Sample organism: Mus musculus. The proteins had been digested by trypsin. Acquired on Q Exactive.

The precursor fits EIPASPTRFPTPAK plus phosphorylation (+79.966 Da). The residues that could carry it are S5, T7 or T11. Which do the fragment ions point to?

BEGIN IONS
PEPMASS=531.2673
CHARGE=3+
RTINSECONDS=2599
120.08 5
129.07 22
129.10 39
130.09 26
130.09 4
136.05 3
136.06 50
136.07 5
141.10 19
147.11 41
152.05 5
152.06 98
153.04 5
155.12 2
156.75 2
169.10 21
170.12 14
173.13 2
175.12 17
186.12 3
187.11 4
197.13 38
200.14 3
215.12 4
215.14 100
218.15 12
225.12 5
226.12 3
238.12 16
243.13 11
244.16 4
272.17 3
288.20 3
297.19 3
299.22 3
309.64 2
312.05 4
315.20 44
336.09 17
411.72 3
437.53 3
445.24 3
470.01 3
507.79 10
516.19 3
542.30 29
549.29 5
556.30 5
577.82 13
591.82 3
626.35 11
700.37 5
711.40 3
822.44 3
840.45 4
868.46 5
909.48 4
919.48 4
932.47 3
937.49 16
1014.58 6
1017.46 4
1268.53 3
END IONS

y9(2+) at 507.79 and y9 at 1014.58 will fit S5 but will not fit T7. A modification at S5 accounts for y9(2+) at 507.79 and y9 at 1014.58, whereas one at T11 does not. The modification is located at S5, i.e. EIPAS(+79.97)PTRFPTPAK.

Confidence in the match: confident
Peaks accounted for: 147.11 y1 +K, 218.15 y2 +A, 315.20 y3 +P, 1014.58 y9, 507.79 y9(2+), 243.13 b2 +EI, 129.10 y1-H2O, 130.09 y1-NH3, 200.14 y2-H2O, 297.19 y3-H2O, 542.30 y10-H3PO4(2+), 577.82 y11-H3PO4(2+), 626.35 y12-H3PO4(2+), 225.12 b2-H2O, 215.14 a2, 336.09 int PAS(+79.97), 700.37 int PTRFPT, 120.08 Imm-F